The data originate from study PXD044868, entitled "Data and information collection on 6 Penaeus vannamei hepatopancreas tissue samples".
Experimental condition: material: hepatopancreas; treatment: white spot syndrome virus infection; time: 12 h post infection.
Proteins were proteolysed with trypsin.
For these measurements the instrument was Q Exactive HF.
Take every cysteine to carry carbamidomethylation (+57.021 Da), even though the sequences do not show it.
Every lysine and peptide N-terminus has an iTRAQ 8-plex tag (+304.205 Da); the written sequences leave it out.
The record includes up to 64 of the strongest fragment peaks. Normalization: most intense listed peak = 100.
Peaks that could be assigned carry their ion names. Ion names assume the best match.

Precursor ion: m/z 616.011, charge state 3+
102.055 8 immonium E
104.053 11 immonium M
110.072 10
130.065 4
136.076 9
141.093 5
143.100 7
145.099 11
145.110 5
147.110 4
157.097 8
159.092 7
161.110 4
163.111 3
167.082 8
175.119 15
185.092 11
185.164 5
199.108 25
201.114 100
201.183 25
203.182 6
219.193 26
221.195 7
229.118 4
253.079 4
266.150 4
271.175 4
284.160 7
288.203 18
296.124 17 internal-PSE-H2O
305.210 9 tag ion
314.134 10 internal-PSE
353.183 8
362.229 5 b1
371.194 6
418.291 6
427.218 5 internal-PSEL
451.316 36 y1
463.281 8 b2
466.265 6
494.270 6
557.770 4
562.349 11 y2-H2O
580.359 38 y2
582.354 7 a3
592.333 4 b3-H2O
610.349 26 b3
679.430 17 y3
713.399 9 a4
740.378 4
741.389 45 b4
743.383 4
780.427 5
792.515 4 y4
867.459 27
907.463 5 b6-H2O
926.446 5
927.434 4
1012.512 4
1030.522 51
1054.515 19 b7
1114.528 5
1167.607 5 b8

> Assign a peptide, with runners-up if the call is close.
GTFMPSELVEK, probability 99%

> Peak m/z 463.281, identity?
m/z 463.281 = b2; the first 2 residues (GT), charge 1+.

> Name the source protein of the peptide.
Uncharacterized protein (C7M84_000849, A0A3R7SXV6), residues 168 to 178.